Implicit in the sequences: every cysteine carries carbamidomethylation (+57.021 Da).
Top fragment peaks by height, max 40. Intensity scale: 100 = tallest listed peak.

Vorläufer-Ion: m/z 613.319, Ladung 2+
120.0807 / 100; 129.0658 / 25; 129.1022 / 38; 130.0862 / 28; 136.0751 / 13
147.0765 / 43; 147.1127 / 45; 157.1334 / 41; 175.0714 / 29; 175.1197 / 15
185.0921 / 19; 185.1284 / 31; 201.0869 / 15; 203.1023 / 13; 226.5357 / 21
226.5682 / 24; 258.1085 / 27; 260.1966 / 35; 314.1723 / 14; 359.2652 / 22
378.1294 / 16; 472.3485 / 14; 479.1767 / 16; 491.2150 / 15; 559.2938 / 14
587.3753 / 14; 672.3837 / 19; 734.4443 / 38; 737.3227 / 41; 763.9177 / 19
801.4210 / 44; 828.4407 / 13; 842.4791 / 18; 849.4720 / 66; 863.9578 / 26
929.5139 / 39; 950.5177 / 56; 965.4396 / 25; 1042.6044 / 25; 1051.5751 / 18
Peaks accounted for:
* 147.1127 = y1
* 260.1966 = y2
* 359.2652 = y3
* 472.3485 = y4
* 587.3753 = y5
* 734.4443 = y6
* 849.4720 = y7
* 950.5177 = y8
* 1051.5751 = y9
* 175.0714 = b2
* 129.1022 = y1-H2O
* 130.0862 = y1-NH3
* 258.1085 = b3-H2O
* 147.0765 = a2
* 185.0921 = internal TT-H2O
* 203.1023 = internal TT
* 378.1294 = internal DFD
* 479.1767 = internal TDFD
* 491.2150 = internal DFDI
* 120.0807 = Imm-F
First choice: SSTTDFDIVIK [firm]
PTMs: none
Elemental formula: C54H88N12O20
Matched intensity: 57%
Backbone bonds with an ion: 9 of 10
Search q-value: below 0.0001
Species: Fervidobacterium pennivorans
Measured neutral mass: 1224.623 Da
Specificity: one end was not made by the enzyme

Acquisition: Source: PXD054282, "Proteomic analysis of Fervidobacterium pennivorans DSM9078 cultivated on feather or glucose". Sample organism: Fervidobacterium pennivorans DSM 9078. Sample details: strain: DSM 9078; genome: CP003260. enzyme=trypsin. Tandem mass spectra were obtained on Orbitrap Exploris 480.